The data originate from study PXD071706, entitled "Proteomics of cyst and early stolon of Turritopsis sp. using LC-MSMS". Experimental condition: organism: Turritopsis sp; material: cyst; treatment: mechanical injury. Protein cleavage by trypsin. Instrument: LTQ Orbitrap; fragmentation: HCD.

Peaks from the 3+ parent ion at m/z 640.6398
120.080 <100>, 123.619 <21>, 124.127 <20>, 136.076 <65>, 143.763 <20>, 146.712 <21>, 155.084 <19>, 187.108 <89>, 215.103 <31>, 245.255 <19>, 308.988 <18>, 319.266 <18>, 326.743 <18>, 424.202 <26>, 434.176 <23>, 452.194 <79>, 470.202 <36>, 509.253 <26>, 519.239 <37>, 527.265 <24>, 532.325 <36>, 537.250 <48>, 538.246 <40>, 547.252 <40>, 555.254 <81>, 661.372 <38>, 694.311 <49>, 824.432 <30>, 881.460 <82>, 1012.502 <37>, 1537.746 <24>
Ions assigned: 120.080: immonium F; 136.076: immonium Y; 187.108: a(2); 215.103: b(2); 532.325: y(4); 547.252: internal-PASGAY; 661.372: y(5); 824.432: y(6); 881.460: y(7); 1012.502: y(8); 1537.746: y(13)
Match: DVPASGAYFMGYEMLLR
Est. probability: 0.90
Other candidates: none
PTMs: none; Calculated monoisotopic mass: 1918.8957 Da; Mass error: +1.0 ppm; Share of listed intensity explained: 47%; Backbone bonds with an ion: 7 of 16; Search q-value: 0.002; Precursor neutral mass: 1918.898 Da